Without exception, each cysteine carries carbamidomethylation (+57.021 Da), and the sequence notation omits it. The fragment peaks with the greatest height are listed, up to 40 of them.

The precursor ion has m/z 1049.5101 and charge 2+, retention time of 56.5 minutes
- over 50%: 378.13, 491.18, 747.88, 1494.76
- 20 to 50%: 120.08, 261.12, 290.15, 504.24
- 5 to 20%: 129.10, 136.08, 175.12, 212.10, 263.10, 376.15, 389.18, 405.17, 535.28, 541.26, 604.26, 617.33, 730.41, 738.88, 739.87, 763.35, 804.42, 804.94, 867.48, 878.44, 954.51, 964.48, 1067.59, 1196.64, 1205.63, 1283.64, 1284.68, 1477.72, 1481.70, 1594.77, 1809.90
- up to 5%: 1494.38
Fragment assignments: 175.12 -> y1 +R, 290.15 -> y2 +D, 405.17 -> y3 +D, 504.24 -> y4 +V, 617.33 -> y5 +I, 730.41 -> y6 +L, 867.48 -> y7 +H, 954.51 -> y8 +S, 1067.59 -> y9 +L, 1196.64 -> y10 +E, 1494.76 -> y13 +PNS, 747.88 -> y13++, 804.42 -> y14++ +I, 261.12 -> b2 +(+42.01)-AF, 376.15 -> b3 +D, 491.18 -> b4 +D, 604.26 -> b5 +I, 1481.70 -> b13, 1594.77 -> b14 +I, 1477.72 -> y13-NH3, 738.88 -> y13-H2O++, 212.10 -> internal PN, 263.10 -> internal FD, 378.13 -> internal FDD, 541.26 -> internal PNSEL, 120.08 -> immonium F
Proposed peptide: (+42.01)-AFDDIPNSELSHLIVDDR [very strong]
Mods: acetylation on the N-terminus
Explained intensity: 85%
Species: Homo sapiens
Observed mass: 2097.006 Da

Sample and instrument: The sample is from Homo sapiens. Peptides were produced with trypsin as the protease. Fragmentation | HCD.